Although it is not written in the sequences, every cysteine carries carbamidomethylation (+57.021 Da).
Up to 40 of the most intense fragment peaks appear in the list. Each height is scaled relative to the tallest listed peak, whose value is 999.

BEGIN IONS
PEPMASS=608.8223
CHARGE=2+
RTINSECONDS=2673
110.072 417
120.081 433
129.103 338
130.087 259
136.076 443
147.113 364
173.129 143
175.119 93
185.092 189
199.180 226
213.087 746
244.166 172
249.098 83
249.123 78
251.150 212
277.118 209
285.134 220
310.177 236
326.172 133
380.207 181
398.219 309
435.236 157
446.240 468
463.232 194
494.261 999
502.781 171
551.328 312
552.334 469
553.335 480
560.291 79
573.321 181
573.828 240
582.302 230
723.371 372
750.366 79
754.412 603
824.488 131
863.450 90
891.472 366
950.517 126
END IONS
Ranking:
1) PDIHFLPSYK (confidence 99%)
PTMs: none
Molecular formula: C59H85N13O15
Precursor error: +1.0 ppm
Intensity explained: 65%
Bond coverage: 7 of 9
Protein: Phosphatidylinositol polyphosphate 5-phosphatase type IV (INPP5E, Q9NRR6)
Position in protein: 526-535
Species: Homo sapiens
Identified fragments:
m/z 494.261: y4
m/z 213.087: b2
m/z 754.412: y6
m/z 446.240: y7^2
m/z 136.076: Imm-Y
m/z 120.081: Imm-F
m/z 110.072: Imm-H
m/z 891.472: y7
m/z 147.113: y1
m/z 129.103: y1-H2O
m/z 398.219: internal-IHF
m/z 130.087: y1-NH3
m/z 310.177: y2
m/z 285.134: internal-HF
m/z 251.150: internal-IH
m/z 463.232: b4
m/z 185.092: a2
m/z 502.781: y8^2
m/z 435.236: a4
m/z 326.172: b3
m/z 560.291: y9^2

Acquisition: Source species: Homo sapiens. Precursors were fragmented using HCD.